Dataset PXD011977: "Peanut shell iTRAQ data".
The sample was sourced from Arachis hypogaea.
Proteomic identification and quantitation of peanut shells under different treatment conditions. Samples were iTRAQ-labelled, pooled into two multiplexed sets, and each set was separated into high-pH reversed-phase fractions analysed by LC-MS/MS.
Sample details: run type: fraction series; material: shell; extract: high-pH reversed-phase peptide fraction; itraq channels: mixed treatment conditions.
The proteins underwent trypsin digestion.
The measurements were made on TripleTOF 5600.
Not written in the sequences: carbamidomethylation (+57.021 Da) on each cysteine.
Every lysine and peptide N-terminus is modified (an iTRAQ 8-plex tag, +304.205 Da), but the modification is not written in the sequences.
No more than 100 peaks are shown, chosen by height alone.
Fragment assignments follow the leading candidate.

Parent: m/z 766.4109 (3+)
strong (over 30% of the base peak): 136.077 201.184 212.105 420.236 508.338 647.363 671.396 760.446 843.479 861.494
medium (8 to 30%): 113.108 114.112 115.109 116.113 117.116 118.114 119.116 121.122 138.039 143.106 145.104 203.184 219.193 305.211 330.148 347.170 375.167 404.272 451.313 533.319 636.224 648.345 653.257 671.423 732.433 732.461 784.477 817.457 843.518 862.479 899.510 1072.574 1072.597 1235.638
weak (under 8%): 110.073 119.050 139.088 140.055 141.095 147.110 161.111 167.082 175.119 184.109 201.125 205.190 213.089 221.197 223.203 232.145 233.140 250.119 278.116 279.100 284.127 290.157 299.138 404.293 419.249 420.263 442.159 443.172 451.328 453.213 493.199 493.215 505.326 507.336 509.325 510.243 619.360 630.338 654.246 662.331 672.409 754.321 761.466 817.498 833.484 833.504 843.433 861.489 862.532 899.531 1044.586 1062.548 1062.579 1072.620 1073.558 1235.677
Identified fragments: 451.31 y1 +K; 508.34 y2 +G; 671.40 y3 +Y; 784.48 y4 +L; 899.51 y5 +D; 1062.58 y6 +Y; 420.24 b1 +D; 533.32 b2 +L; 647.36 b3 +N; 760.45 b4 +L; 861.49 b5 +T; 1072.60 b7 +PN; 1235.68 b8 +Y; 1044.59 y6-H2O; 630.34 b3-NH3; 843.48 b5-H2O; 505.33 a2; 619.36 a3; 833.50 a5; 375.17 internal PNY; 442.16 internal YYD; 653.26 internal PNYYD; 136.08 immonium Y; 305.21 whole tag; 113.11 reporter ion; 114.11 reporter ion; 115.11 reporter ion; 116.11 reporter ion; 117.12 reporter ion; 118.11 reporter ion; 119.12 reporter ion; 121.12 reporter ion
Ranked matches:
* DLNLTPNYYDLYGK [99%]
Modified residues: only the fixed ones | Chemical formula: C92[13C]14H161N23[15N]2O31 | Bonds covered: 12 of 13 | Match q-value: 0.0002 | Stretches of unproven order: P6-N7